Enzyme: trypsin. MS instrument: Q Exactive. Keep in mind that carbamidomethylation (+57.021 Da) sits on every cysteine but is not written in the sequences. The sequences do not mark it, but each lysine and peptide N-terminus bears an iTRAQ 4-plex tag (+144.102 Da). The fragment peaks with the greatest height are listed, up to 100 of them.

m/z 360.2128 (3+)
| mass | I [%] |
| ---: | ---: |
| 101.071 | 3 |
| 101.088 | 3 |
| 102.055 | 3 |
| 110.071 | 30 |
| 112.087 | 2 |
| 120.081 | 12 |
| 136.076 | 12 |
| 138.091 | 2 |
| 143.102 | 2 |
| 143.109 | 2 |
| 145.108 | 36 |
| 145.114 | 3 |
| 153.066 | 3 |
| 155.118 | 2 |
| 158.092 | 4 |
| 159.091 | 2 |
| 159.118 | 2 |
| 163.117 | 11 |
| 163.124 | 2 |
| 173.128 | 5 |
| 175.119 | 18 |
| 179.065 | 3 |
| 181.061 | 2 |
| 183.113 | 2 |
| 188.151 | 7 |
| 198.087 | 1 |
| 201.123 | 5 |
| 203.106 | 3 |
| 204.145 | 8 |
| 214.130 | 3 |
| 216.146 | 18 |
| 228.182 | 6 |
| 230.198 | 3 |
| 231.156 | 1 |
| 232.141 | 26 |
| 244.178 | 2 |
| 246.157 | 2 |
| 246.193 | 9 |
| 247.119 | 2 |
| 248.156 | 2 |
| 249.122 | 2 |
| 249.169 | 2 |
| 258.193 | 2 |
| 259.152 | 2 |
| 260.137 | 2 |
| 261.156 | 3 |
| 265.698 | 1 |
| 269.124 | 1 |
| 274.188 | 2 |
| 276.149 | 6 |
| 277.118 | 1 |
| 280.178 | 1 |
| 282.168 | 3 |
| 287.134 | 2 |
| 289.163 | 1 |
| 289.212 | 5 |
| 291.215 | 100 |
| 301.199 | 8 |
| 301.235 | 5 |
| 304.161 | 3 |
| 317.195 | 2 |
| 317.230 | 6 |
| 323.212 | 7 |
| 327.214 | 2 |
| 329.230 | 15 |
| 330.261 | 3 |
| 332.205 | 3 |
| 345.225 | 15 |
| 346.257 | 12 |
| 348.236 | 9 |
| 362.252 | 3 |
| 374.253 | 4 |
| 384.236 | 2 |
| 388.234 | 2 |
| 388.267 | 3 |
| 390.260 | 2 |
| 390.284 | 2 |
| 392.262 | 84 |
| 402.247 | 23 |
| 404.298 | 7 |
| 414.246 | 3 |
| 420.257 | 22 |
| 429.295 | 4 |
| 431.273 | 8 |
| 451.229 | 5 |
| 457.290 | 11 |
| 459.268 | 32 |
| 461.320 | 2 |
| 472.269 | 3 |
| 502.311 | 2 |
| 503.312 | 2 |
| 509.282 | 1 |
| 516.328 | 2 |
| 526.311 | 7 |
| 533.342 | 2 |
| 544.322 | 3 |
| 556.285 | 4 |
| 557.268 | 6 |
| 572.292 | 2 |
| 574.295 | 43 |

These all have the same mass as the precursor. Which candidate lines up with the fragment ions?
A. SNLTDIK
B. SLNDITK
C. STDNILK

Candidate B, SLNDITK. A count of matched b and y ions gives 4 for A, 6 for B and 3 for C.

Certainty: 0.90
Ions assigned: 145.108 -> tag ion; 204.145 -> a1; 232.141 -> b1; 274.188 -> y1-NH3; 291.215 -> y1; 317.230 -> a2; 327.214 -> b2-H2O; 345.225 -> b2; 374.253 -> y2-H2O; 392.262 -> y2; 431.273 -> a3; 459.268 -> b3; 556.285 -> b4-H2O; 557.268 -> b4-NH3; 574.295 -> b4